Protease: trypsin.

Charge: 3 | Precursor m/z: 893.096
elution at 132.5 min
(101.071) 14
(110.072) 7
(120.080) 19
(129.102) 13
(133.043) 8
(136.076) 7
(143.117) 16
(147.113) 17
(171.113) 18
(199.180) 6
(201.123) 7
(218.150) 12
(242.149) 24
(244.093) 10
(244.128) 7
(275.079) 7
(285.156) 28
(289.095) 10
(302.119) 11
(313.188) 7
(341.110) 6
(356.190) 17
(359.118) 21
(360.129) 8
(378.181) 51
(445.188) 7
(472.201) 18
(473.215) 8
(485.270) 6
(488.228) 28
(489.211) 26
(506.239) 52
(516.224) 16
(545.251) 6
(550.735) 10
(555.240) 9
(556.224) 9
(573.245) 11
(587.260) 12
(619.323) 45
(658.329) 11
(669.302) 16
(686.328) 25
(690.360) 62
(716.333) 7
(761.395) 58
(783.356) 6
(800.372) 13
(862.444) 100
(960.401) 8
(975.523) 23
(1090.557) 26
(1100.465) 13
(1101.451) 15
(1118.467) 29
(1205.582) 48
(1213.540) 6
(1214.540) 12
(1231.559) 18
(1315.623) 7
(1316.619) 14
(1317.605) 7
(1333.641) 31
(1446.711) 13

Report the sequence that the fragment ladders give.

The neutral mass is 2676.266 Da for the 3+ precursor at m/z 893.096.

y series, C-terminal end first, starting from the mass of water plus a proton (19.018):
y1 147.113: +128.095 = K
y2 218.150: +71.037 = A
y3 378.181: +160.031 = C(+57.02)
y4 506.239: +128.058 = Q
y5 619.323: +113.084 = L/I
y6 690.360: +71.037 = A
y7 761.395: +71.035 = A
y8 862.444: +101.049 = T
y9 975.523: +113.079 = L/I
y10 1090.557: +115.034 = D
y11 1205.582: +115.025 = D
y12 1333.641: +128.059 = Q
MH+ exceeds the last y ion by 1343.63, corresponding to a gap of unknown composition

Beginning at a proton (1.007), read the b ions from the N-terminus:
b2 171.113: +170.106 = a gap that could be A + V, or G + L/I
b3 285.156: +114.043 = N
b4 356.190: +71.034 = A
b5 516.224: +160.034 = C(+57.02)
b6 573.245: +57.021 = G
b7 686.328: +113.083 = L/I
b8 800.372: +114.044 = N
b9 960.401: +160.029 = C(+57.02)
b11 1118.467: +158.066 = a gap that could be A + S, or G + T
b12 1231.559: +113.092 = L/I

The complement of y 1333.641 lies 113.08 from b 1231.559: L/I

That gives [170.106 Da]NAC[Carbamidomethyl]GLNC[Carbamidomethyl][158.066 Da]LLQDDLTAALQC[Carbamidomethyl]AK; these steps do not settle the rest. I and L are not distinguished.

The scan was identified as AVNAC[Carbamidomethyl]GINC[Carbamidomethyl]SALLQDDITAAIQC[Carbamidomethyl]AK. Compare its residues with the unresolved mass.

170.106 = AV (calculated 170.106)
158.066 = SA (calculated 158.069)
Whole peptide: calculated 2676.267 Da, measured 2676.266.

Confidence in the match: 99%
Fragment assignments: y_1 at 147.113, y_2 at 218.150, y_3 at 378.181, y_4 at 506.239, y_5 at 619.323, y_6 at 690.360, y_7 at 761.395, y_8 at 862.444, y_9 at 975.523, y_10 at 1090.557, y_11 at 1205.582, y_12 at 1333.641, b_2 at 171.113, b_3 at 285.156, b_4 at 356.190, b_5 at 516.224, b_6 at 573.245, b_7 at 686.328, b_8 at 800.372, b_9 at 960.401, b_11 at 1118.467, b_12 at 1231.559, y_1-H2O at 129.102, y_2-NH3 at 201.123, y_4-H2O at 488.228, y_4-NH3 at 489.211, y_12-H2O at 1315.623, y_12-NH3 at 1316.619, b_7-NH3 at 669.302, b_11-H2O at 1100.465, b_11-NH3 at 1101.451, b_12-H2O at 1213.540, a_2 at 143.117, a_6 at 545.251, a_7 at 658.329, int LQ at 242.149, int QD at 244.093, int TAA at 244.128, int NC[Carbamidomethyl] at 275.079, int QC[Carbamidomethyl] at 289.095, int AIQ at 313.188, int QDD at 359.118, int VNAC[Carbamidomethyl] at 445.188, int LQDD at 472.201, int AIQC[Carbamidomethyl] at 473.215, Q immonium at 101.071, C(cam) immonium at 133.043